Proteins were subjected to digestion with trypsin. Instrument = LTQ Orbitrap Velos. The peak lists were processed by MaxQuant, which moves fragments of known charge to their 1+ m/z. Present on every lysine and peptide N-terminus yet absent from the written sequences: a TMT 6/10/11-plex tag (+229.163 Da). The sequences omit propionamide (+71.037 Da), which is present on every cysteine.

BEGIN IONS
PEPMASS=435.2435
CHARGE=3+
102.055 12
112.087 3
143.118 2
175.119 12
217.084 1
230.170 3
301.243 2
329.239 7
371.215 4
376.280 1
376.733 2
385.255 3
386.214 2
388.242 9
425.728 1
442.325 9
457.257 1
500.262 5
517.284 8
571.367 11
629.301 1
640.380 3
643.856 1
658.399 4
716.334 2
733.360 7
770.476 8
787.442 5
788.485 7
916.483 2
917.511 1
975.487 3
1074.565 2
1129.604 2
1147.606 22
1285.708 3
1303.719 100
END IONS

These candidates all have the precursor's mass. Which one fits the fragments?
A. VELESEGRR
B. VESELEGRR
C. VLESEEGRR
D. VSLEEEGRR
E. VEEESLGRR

Answer: C (VLESEEGRR). The b and y ions that match come to 10 for A, 8 for B, 12 for C, 9 for D and 6 for E.

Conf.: 99%
Fragment ions:
1303.719,precursor+
175.119,y1+
102.055,imm(E)
571.367,b3+
388.242,y3+
442.325,b2+
517.284,y4+
733.360,y6+
329.239,b1+
787.442,b5+
500.262,y4-NH3+
371.215,y3-NH3+
658.399,b4+
975.487,y8+
112.087,imm(R-NH3)
230.170,cleaved tag
1129.604,b8+
716.334,y6-NH3+
916.483,b6+
301.243,a1+
629.301,y5-NH3+